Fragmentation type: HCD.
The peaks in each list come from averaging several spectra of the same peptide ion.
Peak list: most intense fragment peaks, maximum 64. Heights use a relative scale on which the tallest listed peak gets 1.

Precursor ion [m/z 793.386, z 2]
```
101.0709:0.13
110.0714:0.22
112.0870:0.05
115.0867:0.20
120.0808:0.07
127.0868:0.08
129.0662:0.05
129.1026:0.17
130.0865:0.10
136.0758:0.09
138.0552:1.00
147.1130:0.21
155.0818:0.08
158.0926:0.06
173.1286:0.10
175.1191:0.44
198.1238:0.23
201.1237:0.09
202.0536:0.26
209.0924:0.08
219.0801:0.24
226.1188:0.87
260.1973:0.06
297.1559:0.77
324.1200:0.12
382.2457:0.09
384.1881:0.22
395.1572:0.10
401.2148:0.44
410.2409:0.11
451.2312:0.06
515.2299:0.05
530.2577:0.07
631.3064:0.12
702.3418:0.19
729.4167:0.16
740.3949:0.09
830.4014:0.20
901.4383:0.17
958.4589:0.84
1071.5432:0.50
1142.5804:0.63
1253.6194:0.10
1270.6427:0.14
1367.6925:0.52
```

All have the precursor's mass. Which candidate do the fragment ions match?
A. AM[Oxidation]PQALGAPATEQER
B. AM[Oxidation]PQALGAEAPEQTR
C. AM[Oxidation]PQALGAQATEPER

Candidate C: AM[Oxidation]PQALGAQATEPER. How many b and y ions does each candidate match? 11 for A, 11 for B and 14 for C.

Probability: 99%
Peak assignments: int PQ at 226.1188, y9 at 958.4589, int PQA at 297.1559, y11 at 1142.5804, y13 at 1367.6925, y10 at 1071.5432, y3 at 401.2148, y1 at 175.1191, b2 at 219.0801, int PQ-CO at 198.1238, y3-NH3 at 384.1881, y7 at 830.4014, y6 at 702.3418, y8 at 901.4383, y12 at 1270.6427, imm(Q) at 101.0709, y5 at 631.3064, int PQAL at 410.2409, y12-NH3 at 1253.6194, b2-CH4SO at 155.0818, y4 at 530.2577, b5-CH4SO at 451.2312, y1-NH3 at 158.0926, imm(R-NH3) at 112.0870, int GA at 129.0662, b5 at 515.2299